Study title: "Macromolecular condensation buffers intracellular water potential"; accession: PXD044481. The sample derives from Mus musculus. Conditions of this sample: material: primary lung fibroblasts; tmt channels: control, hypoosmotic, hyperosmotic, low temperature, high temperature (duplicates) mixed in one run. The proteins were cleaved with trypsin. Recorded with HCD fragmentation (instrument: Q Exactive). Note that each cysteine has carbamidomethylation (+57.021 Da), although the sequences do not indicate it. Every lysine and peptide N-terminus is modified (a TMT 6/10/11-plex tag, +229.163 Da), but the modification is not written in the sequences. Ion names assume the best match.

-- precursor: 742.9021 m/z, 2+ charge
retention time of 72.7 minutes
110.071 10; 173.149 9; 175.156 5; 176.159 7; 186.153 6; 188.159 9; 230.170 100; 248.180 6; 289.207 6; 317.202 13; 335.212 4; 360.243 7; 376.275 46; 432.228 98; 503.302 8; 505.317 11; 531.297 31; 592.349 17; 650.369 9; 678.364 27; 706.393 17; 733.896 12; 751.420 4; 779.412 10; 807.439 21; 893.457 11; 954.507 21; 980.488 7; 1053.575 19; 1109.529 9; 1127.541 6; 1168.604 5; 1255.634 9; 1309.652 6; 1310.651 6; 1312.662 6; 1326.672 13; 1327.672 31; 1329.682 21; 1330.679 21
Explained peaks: {"intact tag": 230.170, "a(1)": 289.207, "b(1)": 317.202, "y(1)": 376.275, "b(2)": 432.228, "a(3)": 503.302, "y(2)": 505.317, "b(3)": 531.297, "y(3)": 592.349, "a(4)": 650.369, "b(4)": 678.364, "y(4)": 706.393, "precursor-H2O²⁺": 733.896, "a(5)": 751.420, "b(5)": 779.412, "y(5)": 807.439, "b(6)": 893.457, "y(6)": 954.507, "b(7)": 980.488, "y(7)": 1053.575, "b(8)": 1109.529, "y(8)": 1168.604}
Likeliest peptide: SDVFTNSEK (high, 99%)
Monoisotopic mass: 1483.7924 Da
Error: -1.9 ppm
Matched intensity: 73%
Cleavages seen: 8 of 8
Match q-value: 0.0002
Measured neutral mass: 1483.790 Da